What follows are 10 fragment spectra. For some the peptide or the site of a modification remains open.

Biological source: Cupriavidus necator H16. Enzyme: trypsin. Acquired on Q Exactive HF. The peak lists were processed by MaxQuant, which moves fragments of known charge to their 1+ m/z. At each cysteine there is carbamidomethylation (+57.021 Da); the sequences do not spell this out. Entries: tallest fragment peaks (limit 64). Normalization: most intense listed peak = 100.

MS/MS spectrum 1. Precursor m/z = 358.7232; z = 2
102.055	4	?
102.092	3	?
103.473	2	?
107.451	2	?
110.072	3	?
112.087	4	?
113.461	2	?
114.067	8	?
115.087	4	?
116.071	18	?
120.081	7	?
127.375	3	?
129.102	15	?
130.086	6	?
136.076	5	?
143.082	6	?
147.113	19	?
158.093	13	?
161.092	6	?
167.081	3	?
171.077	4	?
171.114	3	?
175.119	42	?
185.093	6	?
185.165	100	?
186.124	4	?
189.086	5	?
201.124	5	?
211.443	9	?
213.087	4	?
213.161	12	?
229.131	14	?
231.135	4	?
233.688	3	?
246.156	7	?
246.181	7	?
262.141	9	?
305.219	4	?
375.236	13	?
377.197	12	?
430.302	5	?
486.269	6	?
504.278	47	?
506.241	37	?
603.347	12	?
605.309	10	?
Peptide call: no peptide assigned

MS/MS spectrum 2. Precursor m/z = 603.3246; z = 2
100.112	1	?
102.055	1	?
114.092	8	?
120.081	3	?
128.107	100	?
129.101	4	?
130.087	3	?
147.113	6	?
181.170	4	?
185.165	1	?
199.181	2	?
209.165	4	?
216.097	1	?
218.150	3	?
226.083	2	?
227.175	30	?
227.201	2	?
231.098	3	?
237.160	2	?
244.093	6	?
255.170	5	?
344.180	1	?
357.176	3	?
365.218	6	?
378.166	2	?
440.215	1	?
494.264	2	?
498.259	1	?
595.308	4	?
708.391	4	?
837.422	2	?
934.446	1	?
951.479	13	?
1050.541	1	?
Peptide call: not identified

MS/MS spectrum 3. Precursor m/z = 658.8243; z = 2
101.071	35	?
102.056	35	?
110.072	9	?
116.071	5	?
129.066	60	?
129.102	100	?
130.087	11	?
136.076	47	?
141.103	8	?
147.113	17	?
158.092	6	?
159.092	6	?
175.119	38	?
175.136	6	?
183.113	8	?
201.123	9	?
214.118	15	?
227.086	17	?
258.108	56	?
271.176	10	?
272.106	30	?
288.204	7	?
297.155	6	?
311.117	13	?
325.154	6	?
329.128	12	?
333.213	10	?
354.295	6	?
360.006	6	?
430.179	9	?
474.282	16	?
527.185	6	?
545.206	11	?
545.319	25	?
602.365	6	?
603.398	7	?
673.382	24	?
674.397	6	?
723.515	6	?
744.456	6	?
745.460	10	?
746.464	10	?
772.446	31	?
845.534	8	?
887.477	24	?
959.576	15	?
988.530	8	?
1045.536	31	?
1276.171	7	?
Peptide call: no reliable match

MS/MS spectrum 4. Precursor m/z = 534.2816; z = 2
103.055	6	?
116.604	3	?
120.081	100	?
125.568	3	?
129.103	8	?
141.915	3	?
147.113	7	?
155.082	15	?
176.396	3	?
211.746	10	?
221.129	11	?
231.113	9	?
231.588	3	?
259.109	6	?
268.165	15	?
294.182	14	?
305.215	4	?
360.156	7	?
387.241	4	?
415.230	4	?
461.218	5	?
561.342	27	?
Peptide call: none found

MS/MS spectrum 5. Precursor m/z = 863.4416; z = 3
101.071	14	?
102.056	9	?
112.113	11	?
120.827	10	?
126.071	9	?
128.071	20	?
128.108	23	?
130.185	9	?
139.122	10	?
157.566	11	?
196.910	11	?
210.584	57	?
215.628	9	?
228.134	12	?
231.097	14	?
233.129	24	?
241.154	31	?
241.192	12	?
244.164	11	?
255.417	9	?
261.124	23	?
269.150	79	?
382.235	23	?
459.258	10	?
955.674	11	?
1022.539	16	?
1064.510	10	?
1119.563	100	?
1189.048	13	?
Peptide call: not identified

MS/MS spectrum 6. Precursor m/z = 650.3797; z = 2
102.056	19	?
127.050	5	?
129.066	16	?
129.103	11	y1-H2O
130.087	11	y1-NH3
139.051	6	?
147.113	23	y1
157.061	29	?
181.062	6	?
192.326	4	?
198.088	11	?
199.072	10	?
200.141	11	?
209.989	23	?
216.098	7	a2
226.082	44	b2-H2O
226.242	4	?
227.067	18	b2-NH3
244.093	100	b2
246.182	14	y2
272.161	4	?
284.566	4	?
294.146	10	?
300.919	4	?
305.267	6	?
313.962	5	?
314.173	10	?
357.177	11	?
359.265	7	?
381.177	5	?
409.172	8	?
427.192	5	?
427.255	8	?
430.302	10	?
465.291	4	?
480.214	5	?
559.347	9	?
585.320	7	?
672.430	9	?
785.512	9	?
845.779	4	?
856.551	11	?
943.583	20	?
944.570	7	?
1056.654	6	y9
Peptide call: QDVKRWAAVVK
Reliability: toss-up, 60%

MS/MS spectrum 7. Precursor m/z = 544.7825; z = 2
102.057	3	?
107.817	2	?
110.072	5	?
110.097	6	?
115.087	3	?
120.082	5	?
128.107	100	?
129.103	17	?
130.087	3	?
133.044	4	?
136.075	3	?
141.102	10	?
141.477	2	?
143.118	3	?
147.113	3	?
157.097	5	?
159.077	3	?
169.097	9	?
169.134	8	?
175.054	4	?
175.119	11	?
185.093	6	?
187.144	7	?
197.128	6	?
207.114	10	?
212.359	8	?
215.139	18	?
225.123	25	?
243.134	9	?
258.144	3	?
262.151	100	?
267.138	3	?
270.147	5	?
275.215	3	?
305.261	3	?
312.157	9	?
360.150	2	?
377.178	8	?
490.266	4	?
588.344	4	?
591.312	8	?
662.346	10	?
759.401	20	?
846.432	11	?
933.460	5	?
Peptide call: unknown

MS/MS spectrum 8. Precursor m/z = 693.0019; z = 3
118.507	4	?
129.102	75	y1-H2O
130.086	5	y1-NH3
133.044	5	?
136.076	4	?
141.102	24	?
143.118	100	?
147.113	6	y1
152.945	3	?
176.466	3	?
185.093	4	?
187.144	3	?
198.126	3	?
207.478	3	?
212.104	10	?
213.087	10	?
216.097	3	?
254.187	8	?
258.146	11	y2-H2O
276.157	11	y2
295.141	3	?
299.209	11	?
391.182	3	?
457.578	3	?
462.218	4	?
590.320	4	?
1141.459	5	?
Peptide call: KTGQGEGGQGSQGGQGTSKAEK
Reliability: toss-up, 60%

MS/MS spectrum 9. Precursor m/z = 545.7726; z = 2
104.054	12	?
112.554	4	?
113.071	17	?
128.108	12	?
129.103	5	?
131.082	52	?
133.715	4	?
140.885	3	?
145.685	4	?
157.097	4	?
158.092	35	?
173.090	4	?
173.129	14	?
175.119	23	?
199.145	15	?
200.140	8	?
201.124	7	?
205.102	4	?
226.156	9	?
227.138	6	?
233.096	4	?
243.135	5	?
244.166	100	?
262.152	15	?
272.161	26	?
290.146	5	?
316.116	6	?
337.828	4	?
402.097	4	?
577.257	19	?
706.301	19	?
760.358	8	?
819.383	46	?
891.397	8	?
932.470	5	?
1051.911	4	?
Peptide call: unassigned

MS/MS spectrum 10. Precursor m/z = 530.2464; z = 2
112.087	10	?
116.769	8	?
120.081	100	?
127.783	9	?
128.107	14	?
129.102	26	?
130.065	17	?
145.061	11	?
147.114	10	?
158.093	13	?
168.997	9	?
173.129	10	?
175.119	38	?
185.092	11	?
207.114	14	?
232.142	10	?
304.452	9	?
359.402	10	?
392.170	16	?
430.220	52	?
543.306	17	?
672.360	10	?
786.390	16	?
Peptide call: no confident match